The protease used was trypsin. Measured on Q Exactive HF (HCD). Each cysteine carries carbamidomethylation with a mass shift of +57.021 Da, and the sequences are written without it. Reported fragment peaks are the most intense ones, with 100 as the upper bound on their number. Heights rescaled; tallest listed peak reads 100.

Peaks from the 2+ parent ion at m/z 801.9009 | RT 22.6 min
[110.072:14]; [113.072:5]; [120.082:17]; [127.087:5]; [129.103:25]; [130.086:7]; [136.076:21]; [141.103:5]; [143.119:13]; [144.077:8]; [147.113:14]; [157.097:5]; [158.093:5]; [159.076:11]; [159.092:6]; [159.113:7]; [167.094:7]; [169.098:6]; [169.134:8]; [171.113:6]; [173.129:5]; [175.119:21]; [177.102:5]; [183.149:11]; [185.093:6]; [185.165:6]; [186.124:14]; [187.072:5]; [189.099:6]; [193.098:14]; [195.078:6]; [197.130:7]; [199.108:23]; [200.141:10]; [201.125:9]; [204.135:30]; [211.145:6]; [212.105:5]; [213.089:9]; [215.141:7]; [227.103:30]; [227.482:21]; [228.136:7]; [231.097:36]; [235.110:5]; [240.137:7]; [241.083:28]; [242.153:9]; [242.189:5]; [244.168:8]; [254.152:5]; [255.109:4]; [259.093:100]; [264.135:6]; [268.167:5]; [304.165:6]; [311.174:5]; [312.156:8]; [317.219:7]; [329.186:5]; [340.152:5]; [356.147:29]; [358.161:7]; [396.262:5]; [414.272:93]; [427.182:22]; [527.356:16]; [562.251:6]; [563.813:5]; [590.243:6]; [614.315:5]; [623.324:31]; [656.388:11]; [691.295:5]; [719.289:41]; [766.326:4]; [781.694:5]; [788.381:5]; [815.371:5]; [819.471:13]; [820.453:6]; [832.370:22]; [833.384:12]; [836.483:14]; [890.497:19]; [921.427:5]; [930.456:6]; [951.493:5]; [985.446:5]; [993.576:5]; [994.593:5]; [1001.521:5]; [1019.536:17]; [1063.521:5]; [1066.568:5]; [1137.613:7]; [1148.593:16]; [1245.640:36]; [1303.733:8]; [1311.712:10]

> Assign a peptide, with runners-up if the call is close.
EEVPEEAYEIPLGK (secure, 99%)

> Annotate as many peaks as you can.
- y1-H2O, 129.103
- y1-NH3, 130.086
- immonium Y, 136.076
- int. LG-CO, 143.119
- y1, 147.113
- int. VP-CO, 169.134
- int. LG, 171.113
- int. IP-CO, 183.149
- y2-H2O, 186.124
- int. VP, 197.130
- int. PE-CO, 199.108
- y2, 204.135
- int. IP, 211.145
- int. PE, 227.103
- a2, 231.097
- int. AY, 235.110
- b2-H2O, 241.083
- b2, 259.093
- int. PLG, 268.167
- y3, 317.219
- b3-H2O, 340.152
- int. PEE, 356.147
- b3, 358.161
- y4-H2O, 396.262
- y4, 414.272
- int. PEEA, 427.182
- y5, 527.356
- int. PEEAY, 590.243
- y11-H2O²⁺, 614.315
- y11²⁺, 623.324
- int. PEEAYE, 719.289
- b7-H2O, 766.326
- y7, 819.471
- y8, 890.497
- y9-H2O, 1001.521
- y9, 1019.536
- y10, 1148.593
- y11, 1245.640

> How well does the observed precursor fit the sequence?
The error is +3.0 ppm relative to the theoretical m/z of 801.8985.